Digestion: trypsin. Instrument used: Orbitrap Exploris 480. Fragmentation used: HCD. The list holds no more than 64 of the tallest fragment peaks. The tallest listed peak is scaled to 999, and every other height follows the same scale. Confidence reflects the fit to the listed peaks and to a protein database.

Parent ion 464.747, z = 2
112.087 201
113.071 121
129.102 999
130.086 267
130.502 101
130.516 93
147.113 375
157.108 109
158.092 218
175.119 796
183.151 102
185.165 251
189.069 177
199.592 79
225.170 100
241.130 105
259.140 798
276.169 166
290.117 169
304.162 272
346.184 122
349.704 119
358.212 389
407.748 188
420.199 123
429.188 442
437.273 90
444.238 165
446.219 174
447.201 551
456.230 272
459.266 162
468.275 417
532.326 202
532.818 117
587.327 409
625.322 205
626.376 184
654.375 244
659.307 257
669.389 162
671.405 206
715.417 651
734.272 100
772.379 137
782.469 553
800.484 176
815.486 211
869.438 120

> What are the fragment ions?
175.119 is y1, 304.162 is y2, 659.307 is y5, 772.379 is y6, 625.322 is b5, 157.108 is y1-H2O, 158.092 is y1-NH3, 456.230 is precursor-NH3++, 112.087 is immonium R-NH3

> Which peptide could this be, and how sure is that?
* RIPEEER: strong, 95%

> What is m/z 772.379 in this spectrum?
At m/z 772.379: y6, corresponding to the last 6 residues (IPEEER), charge 1+.